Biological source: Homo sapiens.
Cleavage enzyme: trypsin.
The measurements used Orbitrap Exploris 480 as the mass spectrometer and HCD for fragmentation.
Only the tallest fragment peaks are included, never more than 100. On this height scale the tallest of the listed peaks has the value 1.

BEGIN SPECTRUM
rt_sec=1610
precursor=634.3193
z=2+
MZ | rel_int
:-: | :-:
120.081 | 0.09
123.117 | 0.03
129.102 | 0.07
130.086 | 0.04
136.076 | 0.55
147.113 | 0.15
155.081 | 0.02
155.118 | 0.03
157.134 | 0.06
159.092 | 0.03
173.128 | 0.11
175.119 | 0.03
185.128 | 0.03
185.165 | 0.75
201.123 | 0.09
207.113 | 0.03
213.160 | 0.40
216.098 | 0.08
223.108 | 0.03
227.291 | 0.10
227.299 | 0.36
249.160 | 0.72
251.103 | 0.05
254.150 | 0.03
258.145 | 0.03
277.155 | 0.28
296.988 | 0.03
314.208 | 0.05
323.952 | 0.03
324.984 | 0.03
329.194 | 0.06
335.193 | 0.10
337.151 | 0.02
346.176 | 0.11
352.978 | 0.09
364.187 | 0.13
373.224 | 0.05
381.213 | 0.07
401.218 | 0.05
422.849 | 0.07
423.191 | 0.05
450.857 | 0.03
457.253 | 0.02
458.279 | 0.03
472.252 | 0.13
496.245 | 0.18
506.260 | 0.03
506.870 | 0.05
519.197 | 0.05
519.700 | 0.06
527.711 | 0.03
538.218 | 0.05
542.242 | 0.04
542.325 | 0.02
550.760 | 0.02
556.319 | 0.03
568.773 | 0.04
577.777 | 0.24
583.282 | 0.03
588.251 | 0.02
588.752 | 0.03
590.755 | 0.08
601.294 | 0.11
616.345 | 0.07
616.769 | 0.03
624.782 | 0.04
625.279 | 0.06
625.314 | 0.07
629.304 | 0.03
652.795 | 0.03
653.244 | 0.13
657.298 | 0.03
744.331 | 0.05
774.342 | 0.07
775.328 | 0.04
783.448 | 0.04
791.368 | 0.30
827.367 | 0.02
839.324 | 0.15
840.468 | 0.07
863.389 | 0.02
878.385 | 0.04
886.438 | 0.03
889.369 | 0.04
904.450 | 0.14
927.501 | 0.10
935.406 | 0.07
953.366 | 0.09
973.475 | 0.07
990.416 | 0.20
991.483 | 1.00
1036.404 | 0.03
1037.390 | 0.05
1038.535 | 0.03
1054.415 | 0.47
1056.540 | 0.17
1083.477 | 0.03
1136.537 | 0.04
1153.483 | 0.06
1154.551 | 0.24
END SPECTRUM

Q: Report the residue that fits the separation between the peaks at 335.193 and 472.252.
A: Difference 137.059, in line with histidine (H) (residue mass 137.059).

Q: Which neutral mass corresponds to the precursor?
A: Neutral mass: 1266.624 Da; formula: (m/z − 1.00728) × 2.

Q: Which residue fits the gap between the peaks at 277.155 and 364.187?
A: The difference is 87.032, which corresponds to serine (S), residue mass 87.032.

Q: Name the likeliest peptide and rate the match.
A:
- IYSLW[Trp->Kynurenin]EHSTK (highly likely)

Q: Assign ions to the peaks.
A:
129.102,y1-H2O
130.086,y1-NH3
136.076,Y immonium
147.113,y1
159.092,W immonium
173.128,int SL-CO
201.123,int SL
223.108,int YS-CO
249.160,a2
251.103,int YS
277.155,b2
335.193,y3
346.176,b3-H2O
364.187,b3
472.252,y4
496.245,y8++
568.773,y9-H2O++
577.777,y9++
583.282,y5-H2O
601.294,y5
625.314,p-H2O++
774.342,y6-NH3
791.368,y6
886.438,y7-H2O
904.450,y7
973.475,y8-H2O
991.483,y8
1136.537,y9-H2O
1154.551,y9